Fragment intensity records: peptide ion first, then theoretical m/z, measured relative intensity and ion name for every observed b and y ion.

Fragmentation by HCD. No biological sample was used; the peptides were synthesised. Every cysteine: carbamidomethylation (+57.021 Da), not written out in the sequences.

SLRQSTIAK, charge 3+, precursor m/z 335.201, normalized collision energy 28
[147.1128, 914] "y1"; [179.1159, 31] "b3++"; [201.1234, 194] "b2"; [218.1499, 999] "y2"; [243.1452, 46] "b4++"; [331.2340, 402] "y3"
[357.2245, 341] "b3"; [393.7271, 158] "b7++"; [402.2403, 552] "y7++"; [432.2816, 189] "y4"; [458.7823, 287] "y8++"; [485.2831, 233] "b4"
[519.3137, 81] "y5"; [572.3151, 153] "b5"; [673.3628, 142] "b6"

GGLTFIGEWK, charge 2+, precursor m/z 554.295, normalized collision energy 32
[115.0502, 59] "b2"; [147.1128, 304] "y1"; [228.1343, 372] "b3"; [329.1819, 306] "b4"; [333.1921, 910] "y2"; [390.2080, 45] "y6++"
[440.7318, 21] "y7++"; [462.2347, 91] "y3"; [476.2504, 82] "b5"; [519.2562, 942] "y4"; [632.3402, 999] "y5"; [779.4086, 953] "y6"
[880.4564, 943] "y7"; [993.5404, 41] "y8"

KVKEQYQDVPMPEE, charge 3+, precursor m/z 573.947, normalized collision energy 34
[148.0604, 928] "y1"; [228.1707, 55] "b2"; [277.1030, 132] "y2"; [356.2656, 23] "b3"; [374.1558, 999] "y3"; [388.7187, 19] "b6++"
[452.7480, 57] "b7++"; [505.1963, 25] "y4"; [510.2614, 281] "b8++"; [559.7957, 341] "b9++"; [608.3220, 268] "b10++"; [613.3668, 25] "b5"
[673.8423, 153] "b11++"; [722.3687, 14] "b12++"; [776.4301, 29] "b6"; [904.4887, 37] "b7"; [1019.5156, 55] "b8"; [1118.5841, 147] "b9"

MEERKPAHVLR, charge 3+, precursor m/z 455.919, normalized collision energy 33
[175.1190, 274] "y1"; [261.0904, 121] "b2"; [262.6688, 577] "y4++"; [288.2030, 240] "y2"; [298.1874, 26] "y5++"; [337.6682, 13] "b5++"
[346.7137, 143] "y6++"; [386.1945, 39] "b6++"; [387.2714, 603] "y3"; [390.1329, 17] "b3"; [410.7612, 31] "y7++"; [421.7131, 28] "b7++"
[488.8118, 155] "y8++"; [490.2426, 414] "b8++"; [524.3303, 399] "y4"; [539.7767, 69] "b9++"; [546.2341, 48] "b4"; [553.3331, 543] "y9++"
[595.3674, 175] "y5"; [617.8544, 999] "y10++"; [674.3290, 146] "b5"; [692.4202, 184] "y6"; [771.3818, 3] "b6"; [820.5152, 37] "y7"
[842.4189, 89] "b7"; [979.4778, 3] "b8"

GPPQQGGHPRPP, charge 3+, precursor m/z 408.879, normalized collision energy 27
[116.0706, 82] "y1"; [155.0815, 201] "b2"; [213.1234, 85] "y2"; [359.1932, 36] "y7++"; [423.2225, 36] "y8++"; [466.2773, 180] "y4"
[487.2518, 85] "y9++"; [535.7781, 999] "y10++"; [717.3791, 77] "y7"; [845.4377, 125] "y8"

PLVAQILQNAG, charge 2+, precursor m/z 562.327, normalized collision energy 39
[147.0764, 226] "y2"; [211.1441, 676] "b2"; [261.1194, 84] "y3"; [310.2125, 549] "b3"; [381.2496, 345] "b4"; [389.1779, 20] "y4"
[509.3082, 999] "b5"; [622.3923, 846] "b6"; [735.4763, 157] "b7"; [863.5349, 54] "b8"

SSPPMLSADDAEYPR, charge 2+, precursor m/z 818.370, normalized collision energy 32
[175.0713, 3] "b2"; [175.1190, 9] "y1"; [272.1241, 2] "b3"; [272.1717, 30] "y2"; [369.1768, 13] "b4"; [435.2350, 44] "y3"
[500.2173, 2] "b5"; [564.2776, 11] "y4"; [613.3014, 16] "b6"; [634.2848, 3] "y11++"; [635.3148, 78] "y5"; [682.8112, 101] "y12++"
[700.3334, 2] "b7"; [731.3376, 999] "y13++"; [750.3417, 50] "y6"; [865.3687, 45] "y7"; [936.4058, 60] "y8"; [1023.4378, 177] "y9"
[1136.5219, 93] "y10"; [1267.5624, 56] "y11"; [1364.6151, 123] "y12"; [1461.6678, 10] "y13"